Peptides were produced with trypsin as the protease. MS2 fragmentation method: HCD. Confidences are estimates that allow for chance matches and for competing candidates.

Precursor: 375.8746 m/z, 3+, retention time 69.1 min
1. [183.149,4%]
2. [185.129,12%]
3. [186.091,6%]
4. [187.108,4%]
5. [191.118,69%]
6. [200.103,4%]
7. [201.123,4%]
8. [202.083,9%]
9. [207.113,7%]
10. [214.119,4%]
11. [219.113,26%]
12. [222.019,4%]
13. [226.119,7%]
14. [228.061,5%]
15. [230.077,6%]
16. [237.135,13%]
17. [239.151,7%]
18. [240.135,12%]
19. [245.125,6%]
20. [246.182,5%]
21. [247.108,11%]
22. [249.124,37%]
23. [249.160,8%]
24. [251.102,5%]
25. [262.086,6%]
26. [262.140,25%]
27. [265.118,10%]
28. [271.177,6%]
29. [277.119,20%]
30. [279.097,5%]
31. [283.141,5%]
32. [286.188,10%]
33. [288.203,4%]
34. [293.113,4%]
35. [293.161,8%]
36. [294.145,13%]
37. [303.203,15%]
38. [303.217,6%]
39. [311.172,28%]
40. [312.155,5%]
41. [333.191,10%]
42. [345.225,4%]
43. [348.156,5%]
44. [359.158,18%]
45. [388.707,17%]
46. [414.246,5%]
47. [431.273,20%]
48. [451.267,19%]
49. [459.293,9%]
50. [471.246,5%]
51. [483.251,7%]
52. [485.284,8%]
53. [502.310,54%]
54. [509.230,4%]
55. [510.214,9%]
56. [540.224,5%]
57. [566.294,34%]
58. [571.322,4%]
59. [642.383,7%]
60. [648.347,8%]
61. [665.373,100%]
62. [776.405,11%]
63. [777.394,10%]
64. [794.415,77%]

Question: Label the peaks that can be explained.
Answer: 303.217: y2 +KR; 431.273: y3 +Q; 502.310: y4 +A; 665.373: y5 +Y; 333.191: y5(2+); 794.415: y6 +E; 471.246: y7(2+) +F; 185.129: b2 +LA; 286.188: y2-NH3; 414.246: y3-NH3; 485.284: y4-NH3; 648.347: y5-NH3; 776.405: y6-H2O; 777.394: y6-NH3; 388.707: y6-H2O(2+); 348.156: internal AFE

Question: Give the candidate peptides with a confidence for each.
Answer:
1) LAFEYAQKR (confidence 99%)